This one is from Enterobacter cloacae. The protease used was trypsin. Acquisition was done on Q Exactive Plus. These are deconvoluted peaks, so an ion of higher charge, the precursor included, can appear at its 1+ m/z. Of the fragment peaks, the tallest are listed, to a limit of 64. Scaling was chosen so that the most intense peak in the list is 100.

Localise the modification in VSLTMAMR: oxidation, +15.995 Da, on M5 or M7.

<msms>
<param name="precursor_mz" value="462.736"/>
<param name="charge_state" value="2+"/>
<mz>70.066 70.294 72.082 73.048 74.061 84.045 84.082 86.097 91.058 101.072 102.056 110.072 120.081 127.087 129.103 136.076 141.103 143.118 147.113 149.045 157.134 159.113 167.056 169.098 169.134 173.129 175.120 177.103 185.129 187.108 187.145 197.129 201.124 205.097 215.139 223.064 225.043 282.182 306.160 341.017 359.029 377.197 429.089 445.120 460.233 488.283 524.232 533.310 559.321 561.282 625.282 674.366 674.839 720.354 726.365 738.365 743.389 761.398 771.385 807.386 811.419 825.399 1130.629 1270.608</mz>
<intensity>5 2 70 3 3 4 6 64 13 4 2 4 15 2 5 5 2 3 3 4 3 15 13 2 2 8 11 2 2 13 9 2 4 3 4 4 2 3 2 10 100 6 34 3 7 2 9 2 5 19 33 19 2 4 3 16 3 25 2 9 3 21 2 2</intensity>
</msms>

When tested against y2 at 306.160 and y3 at 377.197, the placement at M5 holds and the placement at M7 does not. The modification lies on M5, hence VSLTM[+15.9949]AMR.

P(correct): 99%
Matched peaks: 175.120 [y1], 306.160 [y2], 377.197 [y3], 524.232 [y4], 625.282 [y5], 738.365 [y6], 825.399 [y7], 187.108 [b2], 460.233 [y4-CH4SO], 561.282 [y5-CH4SO], 674.366 [y6-CH4SO], 720.354 [y6-H2O], 761.398 [y7-CH4SO], 807.386 [y7-H2O], 169.098 [b2-H2O], 282.182 [b3-H2O], 159.113 [a2], 173.129 [int. SL-CO], 187.145 [int. LT-CO], 197.129 [int. LT-H2O], 201.124 [int. SL], 215.139 [int. LT], 72.082 [imm. V], 74.061 [imm. T], 86.097 [imm. L/I]